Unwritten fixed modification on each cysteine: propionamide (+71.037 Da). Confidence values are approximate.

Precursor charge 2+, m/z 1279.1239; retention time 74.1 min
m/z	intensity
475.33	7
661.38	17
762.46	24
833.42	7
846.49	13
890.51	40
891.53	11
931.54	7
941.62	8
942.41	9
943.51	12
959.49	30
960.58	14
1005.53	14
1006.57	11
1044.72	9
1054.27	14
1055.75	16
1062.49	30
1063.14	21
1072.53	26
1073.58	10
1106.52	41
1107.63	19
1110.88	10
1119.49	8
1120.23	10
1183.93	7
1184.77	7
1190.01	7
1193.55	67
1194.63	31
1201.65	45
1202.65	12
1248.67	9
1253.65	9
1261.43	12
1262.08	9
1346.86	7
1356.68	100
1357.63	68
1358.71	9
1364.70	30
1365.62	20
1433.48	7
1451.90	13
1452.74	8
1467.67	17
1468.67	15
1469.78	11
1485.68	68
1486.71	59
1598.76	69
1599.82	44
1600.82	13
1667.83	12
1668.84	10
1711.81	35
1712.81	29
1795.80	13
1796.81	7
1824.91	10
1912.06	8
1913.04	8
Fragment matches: y4 475.33, y5 661.38, y6 762.46, y7 833.42, y8 890.51, y9 1005.53, y10 1106.52, y11 1193.55, y12 1356.68, y13 1485.68, y14 1598.76, y15 1711.81, y16 1824.91, y17 1912.06, y19++ 1062.49, y20++ 1119.49, b8 846.49, b9 959.49, b10 1072.53, b11 1201.65, b12 1364.70, b15 1667.83, b17 1795.80, y13-H2O 1467.67, b9-H2O 941.62, b9-NH3 942.41, b12-H2O 1346.86, a9 931.54, y8 13C 891.53, b9 13C 960.58, y9 13C 1006.57, b10 13C 1073.58, y10 13C 1107.63, y11 13C 1194.63, b11 13C 1202.65, y12 13C 1357.63, b12 13C 1365.62, y13 13C 1486.71, y14 13C 1599.82, b15 13C 1668.84, y15 13C 1712.81, b17 13C 1796.81, y17 13C 1913.04
Rank 1: GYVNPDSLLLEYSTDGATWNTIK
Est. probability: 0.99
Formula: C115H173N27O39; Calculated mass: 2556.2384 Da; Bond coverage: 16 of 22; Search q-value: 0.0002; Residues whose order the peaks leave open: G1-V3, P5-D6, N20-K23

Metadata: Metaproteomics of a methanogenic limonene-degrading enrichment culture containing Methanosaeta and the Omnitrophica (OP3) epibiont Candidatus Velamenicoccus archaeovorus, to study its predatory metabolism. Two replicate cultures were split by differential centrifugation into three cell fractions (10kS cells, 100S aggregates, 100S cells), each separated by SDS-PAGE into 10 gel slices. Conditions of this sample: run type: fraction series; organism: Methanosaeta and Candidatus Velamenicoccus archaeovorus (enrichment culture); material: cells; medium: methanogenic medium with limonene as carbon source; extract: 10 000 S pellet (10kS cells); fraction: gel slice 02. Cleavage enzyme: trypsin. How were the spectra acquired? On LTQ Orbitrap Velos, using CID. Fragment tolerance: 0.5 m/z.